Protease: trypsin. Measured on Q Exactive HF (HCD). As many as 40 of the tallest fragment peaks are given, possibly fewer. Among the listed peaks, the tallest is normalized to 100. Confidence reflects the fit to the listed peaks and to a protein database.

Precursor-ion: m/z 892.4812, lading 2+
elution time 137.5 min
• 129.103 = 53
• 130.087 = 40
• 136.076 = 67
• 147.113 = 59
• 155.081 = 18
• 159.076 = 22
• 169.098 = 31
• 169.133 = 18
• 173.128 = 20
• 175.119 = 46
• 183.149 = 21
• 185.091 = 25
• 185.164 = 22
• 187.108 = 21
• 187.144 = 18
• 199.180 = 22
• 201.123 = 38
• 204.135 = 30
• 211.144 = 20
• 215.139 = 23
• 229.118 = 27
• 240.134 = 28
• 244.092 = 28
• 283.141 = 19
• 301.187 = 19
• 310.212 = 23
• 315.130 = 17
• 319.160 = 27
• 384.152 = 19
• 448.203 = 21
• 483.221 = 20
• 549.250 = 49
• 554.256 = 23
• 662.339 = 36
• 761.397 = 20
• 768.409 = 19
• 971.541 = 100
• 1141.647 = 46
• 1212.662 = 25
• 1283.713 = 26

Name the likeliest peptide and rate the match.
GTVDGAAAGLPLVLTEN[Deamidated]GK (0.99)

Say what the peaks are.
971.54 (y9); 147.11 (y1); 129.10 (y1-H2O); 549.25 (y5); 1141.65 (y11); 130.09 (y1-NH3); 201.12 (int(TV)); 662.34 (y6); 204.14 (y2); 240.13 (b3-H2O); 244.09 (int(DGA)); 319.16 (y3); 1283.71 (y13); 554.26 (b7-H2O); 215.14 (int(LT)); 310.21 (int(PLV)); 159.08 (b2); 448.20 (y4); 183.15 (int(LP-CO)); 187.11 (y2-NH3); 761.40 (y7); 483.22 (b6-H2O); 211.14 (int(LP)); 173.13 (int(TV-CO)); 187.14 (int(LT-CO)); 315.13 (int(DGAA))

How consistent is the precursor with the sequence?
The calculated m/z is 892.4754, so the error is +6.4 ppm.

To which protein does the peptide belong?
Nicotinic receptor-associated protein 4 (nra-4, H2KYE0, Caenorhabditis elegans), residues 119 to 137.

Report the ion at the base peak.
The ion y9 gives the peak at m/z 971.541; it corresponds to the last 9 residues (PLVLTENGK), charge 1+.